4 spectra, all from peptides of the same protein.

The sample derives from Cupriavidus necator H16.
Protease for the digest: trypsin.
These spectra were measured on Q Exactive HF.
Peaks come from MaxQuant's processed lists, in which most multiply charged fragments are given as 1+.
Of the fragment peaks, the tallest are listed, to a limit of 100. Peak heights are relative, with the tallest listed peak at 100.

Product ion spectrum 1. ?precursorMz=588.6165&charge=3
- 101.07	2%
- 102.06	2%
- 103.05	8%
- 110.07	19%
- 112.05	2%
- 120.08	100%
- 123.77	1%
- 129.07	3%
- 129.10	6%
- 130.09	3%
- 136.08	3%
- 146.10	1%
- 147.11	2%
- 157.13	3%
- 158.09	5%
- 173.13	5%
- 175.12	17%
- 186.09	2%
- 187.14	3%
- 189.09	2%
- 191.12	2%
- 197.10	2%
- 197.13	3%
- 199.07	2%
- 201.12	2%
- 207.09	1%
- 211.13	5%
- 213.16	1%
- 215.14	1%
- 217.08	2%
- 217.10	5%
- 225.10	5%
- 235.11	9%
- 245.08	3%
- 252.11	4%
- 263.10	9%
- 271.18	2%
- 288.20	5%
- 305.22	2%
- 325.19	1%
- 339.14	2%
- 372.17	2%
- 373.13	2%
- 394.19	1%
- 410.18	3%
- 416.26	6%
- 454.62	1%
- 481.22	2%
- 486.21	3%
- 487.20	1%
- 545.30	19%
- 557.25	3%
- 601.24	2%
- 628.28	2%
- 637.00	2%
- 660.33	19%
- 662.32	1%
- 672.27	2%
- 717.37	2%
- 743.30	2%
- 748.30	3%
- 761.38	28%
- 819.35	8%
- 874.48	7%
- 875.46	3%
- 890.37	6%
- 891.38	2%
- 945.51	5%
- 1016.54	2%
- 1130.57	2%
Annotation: {"y1": 175.12, "y2": 288.20, "y3": 416.26, "y4": 545.30, "y5": 660.33, "y6": 761.38, "y7": 874.48, "y8": 945.51, "y9": 1016.54, "y10": 1130.57, "b2": 263.10, "b3": 410.18, "b6": 748.30, "b7": 819.35, "b8": 890.37, "y1-NH3": 158.09, "y2-NH3": 271.18, "a2": 235.11, "internal NA": 186.09, "internal LT-CO": 187.14, "internal SH-CO": 197.10, "internal LT-H2O": 197.13, "internal SH-H2O": 207.09, "internal LT": 215.14, "internal SH": 225.10, "internal DE": 245.08, "internal HN": 252.11, "internal SHN": 339.14, "internal FSH": 372.17, "internal HNAA": 394.19, "internal FSHN": 486.21, "immonium Q": 101.07, "immonium E": 102.06, "immonium H": 110.07, "immonium F": 120.08}
Call: FDFSHNAALTDEQIR
Assignment confidence: very high
Other candidates: n/a

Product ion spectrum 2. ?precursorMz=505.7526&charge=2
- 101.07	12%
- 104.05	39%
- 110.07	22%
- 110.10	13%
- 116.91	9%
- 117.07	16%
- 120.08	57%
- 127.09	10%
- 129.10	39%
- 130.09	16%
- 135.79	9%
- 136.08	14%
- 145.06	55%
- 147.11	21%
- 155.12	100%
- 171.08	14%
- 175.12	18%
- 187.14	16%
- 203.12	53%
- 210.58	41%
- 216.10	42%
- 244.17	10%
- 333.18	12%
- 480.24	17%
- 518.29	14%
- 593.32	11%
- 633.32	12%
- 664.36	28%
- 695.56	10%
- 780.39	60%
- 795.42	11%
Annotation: {"y1": 147.11, "y3": 333.18, "y4": 480.24, "y5": 593.32, "y6": 664.36, "y7": 795.42, "b2": 145.06, "b3": 216.10, "y1-H2O": 129.10, "y1-NH3": 130.09, "a2": 117.07, "immonium M": 104.05, "immonium F": 120.08}
Call: SGAMALFGEK
Assignment confidence: very high
Other candidates: n/a

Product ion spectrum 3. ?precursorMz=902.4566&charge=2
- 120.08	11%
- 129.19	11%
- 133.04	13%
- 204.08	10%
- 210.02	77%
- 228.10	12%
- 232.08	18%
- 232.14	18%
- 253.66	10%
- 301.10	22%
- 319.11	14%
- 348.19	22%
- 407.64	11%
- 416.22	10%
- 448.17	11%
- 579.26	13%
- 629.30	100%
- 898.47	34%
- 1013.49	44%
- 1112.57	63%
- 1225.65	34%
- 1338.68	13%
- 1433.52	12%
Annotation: {"y2": 232.14, "y6": 629.30, "y9": 898.47, "y10": 1013.49, "y11": 1112.57, "y12": 1225.65, "b2": 232.08, "b3": 319.11, "b5": 579.26, "b3-H2O": 301.10, "b4-H2O": 448.17, "a2": 204.08, "internal SFL": 348.19, "immonium F": 120.08, "immonium C(cam)": 133.04}
Call: AC[Carbamidomethyl]SFLIVDGVIPGNEGR
Assignment confidence: very high
Other candidates: n/a

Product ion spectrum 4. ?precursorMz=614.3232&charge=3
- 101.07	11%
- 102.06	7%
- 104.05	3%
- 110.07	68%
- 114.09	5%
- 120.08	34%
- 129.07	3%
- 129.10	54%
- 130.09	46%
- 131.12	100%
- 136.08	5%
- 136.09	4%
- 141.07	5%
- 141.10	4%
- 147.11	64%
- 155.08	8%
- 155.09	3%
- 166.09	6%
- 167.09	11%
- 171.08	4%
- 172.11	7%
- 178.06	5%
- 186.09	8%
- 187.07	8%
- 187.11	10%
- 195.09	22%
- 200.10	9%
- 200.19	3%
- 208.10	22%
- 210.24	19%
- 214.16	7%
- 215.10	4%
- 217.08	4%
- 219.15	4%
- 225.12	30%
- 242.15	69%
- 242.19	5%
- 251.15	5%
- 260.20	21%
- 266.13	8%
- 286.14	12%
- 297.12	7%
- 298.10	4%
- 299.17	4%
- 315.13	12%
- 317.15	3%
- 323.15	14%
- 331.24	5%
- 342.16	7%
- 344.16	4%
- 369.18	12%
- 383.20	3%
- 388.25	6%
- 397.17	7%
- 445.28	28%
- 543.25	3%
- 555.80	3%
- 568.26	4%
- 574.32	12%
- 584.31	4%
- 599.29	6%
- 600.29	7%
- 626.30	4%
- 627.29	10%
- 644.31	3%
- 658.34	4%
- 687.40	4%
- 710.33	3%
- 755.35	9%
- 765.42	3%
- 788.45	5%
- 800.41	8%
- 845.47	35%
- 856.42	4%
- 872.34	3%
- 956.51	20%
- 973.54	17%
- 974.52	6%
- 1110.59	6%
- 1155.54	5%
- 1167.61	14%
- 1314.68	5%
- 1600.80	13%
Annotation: {"y1": 147.11, "y2": 260.20, "y3": 331.24, "y4": 388.25, "y5": 445.28, "y6": 574.32, "y7": 687.40, "y8": 788.45, "y9": 845.47, "y10": 973.54, "y11": 1110.59, "y11++": 555.80, "y12": 1167.61, "y12++": 584.31, "y13": 1314.68, "y16++": 800.41, "b2": 242.15, "y1-H2O": 129.10, "y1-NH3": 130.09, "y2-H2O": 242.19, "y10-NH3": 956.51, "b2-NH3": 225.12, "a2": 214.16, "internal GA": 129.07, "internal GH-CO": 167.09, "internal QA-CO": 172.11, "internal QG": 186.09, "internal AD": 187.07, "internal DV-CO": 187.11, "internal GH": 195.09, "internal QA": 200.10, "internal DV": 215.10, "internal HQ": 266.13, "internal ADV": 286.14, "internal GGAL": 299.17, "internal QAD": 315.13, "internal GHQ": 323.15, "internal FGH": 342.16, "immonium Q": 101.07, "immonium E": 102.06, "immonium H": 110.07, "immonium F": 120.08}
Call: IQADVFGHQGTLEGGALK
Assignment confidence: very high
Other candidates: n/a

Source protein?
Alanine--tRNA ligase (alaS, Q0K823).

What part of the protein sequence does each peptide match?
ACSFLIVDGVIPGNEGR (286-302), IQADVFGHQGTLEGGALK (526-543), FDFSHNAALTDEQIR (596-610), SGAMALFGEK (639-648).

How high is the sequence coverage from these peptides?
7% (60 of 874 residues).